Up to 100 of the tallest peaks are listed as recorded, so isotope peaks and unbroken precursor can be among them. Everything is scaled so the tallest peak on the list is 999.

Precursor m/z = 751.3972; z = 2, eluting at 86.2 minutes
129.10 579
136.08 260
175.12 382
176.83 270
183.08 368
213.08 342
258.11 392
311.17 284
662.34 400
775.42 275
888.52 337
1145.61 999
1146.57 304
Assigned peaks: 175.12 -> y1 +R, 662.34 -> y6, 775.42 -> y7 +I, 888.52 -> y8 +L, 1145.61 -> y11 +GAE, 258.11 -> b3 +EAG, 183.08 -> b2-H2O
Candidates, best first:
- EAGVGAELIASVTER (prob. 0.90)
Mods: none | Precursor error: +1.0 ppm | Explained intensity: 61% | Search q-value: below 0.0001

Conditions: Sample source (organism): Microbacterium sp. LEw-1055. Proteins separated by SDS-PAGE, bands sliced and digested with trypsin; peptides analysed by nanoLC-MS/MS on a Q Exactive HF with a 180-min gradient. Recorded for this sample: strain: Viu22. The digest was prepared with trypsin. The mass spectrometer was Q Exactive HF.